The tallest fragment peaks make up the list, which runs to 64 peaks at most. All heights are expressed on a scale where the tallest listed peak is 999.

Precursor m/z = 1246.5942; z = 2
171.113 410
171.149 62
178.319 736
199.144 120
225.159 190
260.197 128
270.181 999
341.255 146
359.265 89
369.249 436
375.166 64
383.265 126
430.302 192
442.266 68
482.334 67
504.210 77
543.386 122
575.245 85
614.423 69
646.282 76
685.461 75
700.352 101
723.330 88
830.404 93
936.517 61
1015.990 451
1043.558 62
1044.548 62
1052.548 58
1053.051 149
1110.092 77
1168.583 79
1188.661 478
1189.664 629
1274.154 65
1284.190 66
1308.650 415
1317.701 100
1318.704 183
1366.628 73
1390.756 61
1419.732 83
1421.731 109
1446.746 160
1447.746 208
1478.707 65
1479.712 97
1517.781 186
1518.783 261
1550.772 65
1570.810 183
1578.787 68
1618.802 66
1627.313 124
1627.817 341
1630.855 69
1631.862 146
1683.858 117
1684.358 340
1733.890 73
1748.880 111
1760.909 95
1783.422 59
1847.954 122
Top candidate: WFQPGPNDELPSEILDAYC[Carbamidomethyl]LK
Posterior probability: 0.90
Not ruled out: none
Modifications: carbamidomethylation on C19; Elemental formula: C114H166N26O35S; Calculated mass: 2491.1730 Da; Error: +0.4 ppm; Explained intensity: 11%; Bonds covered: 5 of 20; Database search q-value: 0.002; Neutral mass: 2491.174 Da
Fragment ions: 260.197 y2, 1015.990 y18 2+, 1308.650 y11, 1421.731 y12, 1550.772 y13

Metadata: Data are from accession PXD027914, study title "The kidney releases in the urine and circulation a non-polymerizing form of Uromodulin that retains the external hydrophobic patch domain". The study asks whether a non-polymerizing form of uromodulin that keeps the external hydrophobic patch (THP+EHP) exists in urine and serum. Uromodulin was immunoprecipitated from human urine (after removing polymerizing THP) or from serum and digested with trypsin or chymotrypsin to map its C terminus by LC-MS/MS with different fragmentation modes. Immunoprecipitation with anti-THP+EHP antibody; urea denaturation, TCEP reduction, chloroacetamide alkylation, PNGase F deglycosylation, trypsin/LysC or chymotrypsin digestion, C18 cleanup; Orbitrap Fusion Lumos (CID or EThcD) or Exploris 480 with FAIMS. Conditions of this sample: organism: Homo sapiens; method: Orbitrap Fusion Lumos, trypsin digest, EThcD. Peptides were produced with trypsin as the protease. Fragmentation was done with HCD.